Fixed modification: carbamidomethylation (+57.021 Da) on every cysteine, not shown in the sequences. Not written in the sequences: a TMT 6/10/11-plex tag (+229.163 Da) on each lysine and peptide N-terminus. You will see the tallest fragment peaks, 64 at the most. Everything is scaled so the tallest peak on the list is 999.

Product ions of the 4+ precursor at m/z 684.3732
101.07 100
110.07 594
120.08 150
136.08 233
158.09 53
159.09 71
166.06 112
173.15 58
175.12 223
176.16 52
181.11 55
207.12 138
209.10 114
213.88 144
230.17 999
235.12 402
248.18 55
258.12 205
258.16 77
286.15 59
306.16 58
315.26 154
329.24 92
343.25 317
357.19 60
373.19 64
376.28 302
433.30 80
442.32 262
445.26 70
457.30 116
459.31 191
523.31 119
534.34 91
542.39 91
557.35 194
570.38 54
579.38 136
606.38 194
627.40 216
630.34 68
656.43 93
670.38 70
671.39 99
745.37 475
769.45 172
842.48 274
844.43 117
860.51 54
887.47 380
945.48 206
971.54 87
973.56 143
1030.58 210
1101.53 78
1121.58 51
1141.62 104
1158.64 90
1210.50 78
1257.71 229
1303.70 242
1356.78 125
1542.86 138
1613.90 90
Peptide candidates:
1. LVDNTDPHAWVVQGPGGETKR | 0.99
Molecular formula: C115[13C]8H194N32[15N]2O36
Error: +1.2 ppm
Matched intensity: 47%
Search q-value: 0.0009
Protein: Envoplakin (EVPL, Q92817)
Location: 439-459
Taxon: Homo sapiens
Fragment matches: {"175.12": "y1", "973.56": "y7", "1030.58": "y8", "1158.64": "y9", "1257.71": "y10", "1356.78": "y11", "1542.86": "y12", "1613.90": "y13", "343.25": "b1", "442.32": "b2", "557.35": "b3", "671.39": "b4", "887.47": "b6", "1121.58": "b8", "158.09": "y1-NH3", "1141.62": "y9-NH3", "670.38": "y11-NH3 2+", "844.43": "b13-NH3 2+", "315.26": "a1", "306.16": "PHA internal", "357.19": "AWV internal", "101.07": "immonium Q", "110.07": "immonium H", "159.09": "immonium W", "230.17": "tag ion"}

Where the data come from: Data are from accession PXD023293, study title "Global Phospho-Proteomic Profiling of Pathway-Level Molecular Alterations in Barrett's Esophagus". The sample comes from Homo sapiens. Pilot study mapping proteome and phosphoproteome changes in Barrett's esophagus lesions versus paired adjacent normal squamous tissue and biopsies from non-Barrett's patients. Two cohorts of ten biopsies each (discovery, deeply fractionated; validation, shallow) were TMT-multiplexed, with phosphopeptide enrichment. The protease here was trypsin. Measured on Q Exactive HF-X. Multiply charged fragments may be listed at their singly charged m/z, since the data were charge-deconvoluted.